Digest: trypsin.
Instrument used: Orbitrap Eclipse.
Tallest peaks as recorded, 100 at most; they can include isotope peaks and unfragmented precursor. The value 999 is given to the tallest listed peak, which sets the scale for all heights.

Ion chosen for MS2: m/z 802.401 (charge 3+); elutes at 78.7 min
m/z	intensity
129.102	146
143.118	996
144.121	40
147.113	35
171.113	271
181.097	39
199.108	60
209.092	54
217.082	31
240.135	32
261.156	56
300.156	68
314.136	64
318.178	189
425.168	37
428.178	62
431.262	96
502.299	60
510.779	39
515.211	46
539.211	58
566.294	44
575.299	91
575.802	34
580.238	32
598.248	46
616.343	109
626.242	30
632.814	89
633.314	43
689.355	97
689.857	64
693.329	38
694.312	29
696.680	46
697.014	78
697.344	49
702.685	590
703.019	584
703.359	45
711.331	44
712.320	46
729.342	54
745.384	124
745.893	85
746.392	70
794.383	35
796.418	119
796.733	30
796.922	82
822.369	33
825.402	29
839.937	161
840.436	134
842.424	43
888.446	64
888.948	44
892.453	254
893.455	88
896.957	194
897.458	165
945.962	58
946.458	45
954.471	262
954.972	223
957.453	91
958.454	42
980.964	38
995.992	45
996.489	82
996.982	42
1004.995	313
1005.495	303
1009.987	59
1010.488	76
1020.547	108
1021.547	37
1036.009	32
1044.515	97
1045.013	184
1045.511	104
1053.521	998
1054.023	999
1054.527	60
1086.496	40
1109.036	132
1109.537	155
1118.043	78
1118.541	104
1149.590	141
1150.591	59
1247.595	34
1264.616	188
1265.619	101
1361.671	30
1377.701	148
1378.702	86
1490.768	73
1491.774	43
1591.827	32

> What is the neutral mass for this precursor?
M = (m/z − 1.00728) × 3 = 2404.181 Da.

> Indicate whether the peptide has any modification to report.
None.

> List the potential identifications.
GIEPTDNSTLLDEKFENALGNK [secure, 99%]

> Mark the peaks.
1054.02,y19++ iso1
1053.52,y19++
143.12,a2
702.69,y19+++
703.02,y19+++ iso1
1005.00,y18++
1005.50,y18++ iso1
171.11,b2
954.47,y17++
892.45,y8
954.97,y17++ iso1
896.96,y16++
318.18,y3
1264.62,y11
1045.01,y19-NH3++
897.46,y16++ iso1
839.94,y15++
1109.54,y20-H2O++ iso1
1377.70,y12
129.10,y1-H2O
1149.59,y10
840.44,y15++ iso1
1109.04,y20-H2O++
745.38,y7
796.42,y14++
616.34,y6
1020.55,y9
1118.54,y20++ iso1
1045.51,y19-NH3++ iso1
1265.62,y11 iso1
1044.52,b19++
689.36,y12++
431.26,y4
575.30,y10++
632.81,y11++
893.46,y8 iso1
1378.70,y12 iso1
996.49,y18-NH3++
796.92,y14++ iso1
1118.04,y20++
746.39,y7 iso1
300.16,b3
888.45,y16-NH3++
314.14,PTD internal
689.86,y12++ iso1
428.18,PTDN internal
1054.53,y19++ iso2
199.11,PT internal
502.30,y5
1150.59,y10 iso1
945.96,y17-NH3++
261.16,y2
515.21,PTDNS internal
995.99,y18-H2O++
703.36,y19+++ iso2
946.46,y17-NH3++ iso1
888.95,y16-NH3++ iso1
566.29,y10-H2O++
633.31,y11++ iso1
144.12,a2 iso1
510.78,y9++
181.10,PT-H2O internal
1021.55,y9 iso1
147.11,y1
1247.60,y11-NH3
575.80,y10++ iso1
1591.83,y14
217.08,TD internal